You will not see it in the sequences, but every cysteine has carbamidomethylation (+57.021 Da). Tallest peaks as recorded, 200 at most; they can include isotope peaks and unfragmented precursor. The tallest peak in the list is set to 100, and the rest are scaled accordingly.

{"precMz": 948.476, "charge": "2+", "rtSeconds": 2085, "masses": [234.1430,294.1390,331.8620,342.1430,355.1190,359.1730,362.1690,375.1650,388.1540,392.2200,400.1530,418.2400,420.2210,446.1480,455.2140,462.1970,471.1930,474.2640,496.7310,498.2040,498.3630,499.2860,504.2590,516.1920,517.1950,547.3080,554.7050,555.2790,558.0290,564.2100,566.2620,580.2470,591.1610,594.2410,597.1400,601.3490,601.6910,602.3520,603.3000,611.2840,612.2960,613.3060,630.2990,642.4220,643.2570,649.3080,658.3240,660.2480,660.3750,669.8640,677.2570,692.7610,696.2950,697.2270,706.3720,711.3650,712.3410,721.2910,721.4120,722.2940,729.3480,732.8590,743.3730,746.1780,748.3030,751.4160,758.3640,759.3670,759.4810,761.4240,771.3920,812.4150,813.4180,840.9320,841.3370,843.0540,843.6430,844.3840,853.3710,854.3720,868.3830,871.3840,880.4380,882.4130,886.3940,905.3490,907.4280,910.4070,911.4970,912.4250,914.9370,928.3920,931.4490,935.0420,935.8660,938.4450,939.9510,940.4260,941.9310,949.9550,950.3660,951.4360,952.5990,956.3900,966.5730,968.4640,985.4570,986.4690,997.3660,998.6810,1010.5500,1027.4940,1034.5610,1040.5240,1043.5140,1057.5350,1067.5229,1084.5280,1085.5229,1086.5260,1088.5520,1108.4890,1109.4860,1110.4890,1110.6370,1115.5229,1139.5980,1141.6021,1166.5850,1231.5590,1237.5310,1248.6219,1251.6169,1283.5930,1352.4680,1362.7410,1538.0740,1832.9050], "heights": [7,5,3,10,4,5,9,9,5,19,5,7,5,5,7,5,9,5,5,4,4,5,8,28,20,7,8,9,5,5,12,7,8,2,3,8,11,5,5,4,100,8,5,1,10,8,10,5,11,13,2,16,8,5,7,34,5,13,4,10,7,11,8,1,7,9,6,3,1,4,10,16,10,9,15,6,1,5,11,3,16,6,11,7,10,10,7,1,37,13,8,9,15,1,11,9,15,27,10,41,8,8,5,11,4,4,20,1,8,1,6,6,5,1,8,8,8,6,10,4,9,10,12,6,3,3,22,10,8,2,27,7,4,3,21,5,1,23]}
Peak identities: y2 (234.1430), y4 (392.2200), y5 (555.2790), y6 (612.2960), y7 (711.3650), y8 (812.4150), y9 (911.4970), y10 (1010.5500), y11 (1139.5980), b4 (388.1540), b8 (886.3940), b9 (985.4570), b10 (1084.5280), y13-H2O (1362.7410), b5-H2O (498.2040), b6-H2O (611.2840), b8-H2O (868.3830), prec-NH3^2+ (939.9510), y8 isotope (813.4180), b9 isotope (986.4690)
Best candidate: ESGNQLQEVVTVGYGTSK
Probability: 0.99
Also possible: nothing close
Modified residues: none
Chemical formula: C80H130N22O31
Monoisotopic mass: 1894.9272 Da
Source protein: Ca-activated chloride channel family protein (SAMN05444388_102617, A0A1M5JNH1)
Measured neutral mass: 1894.937 Da
Residues whose order the peaks leave open: E1-N4, Q5-Q7, G15-T16, S17-K18

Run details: Source organism: Flavobacterium johnsoniae. The sample was digested using trypsin. MS instrument: timsTOF Pro.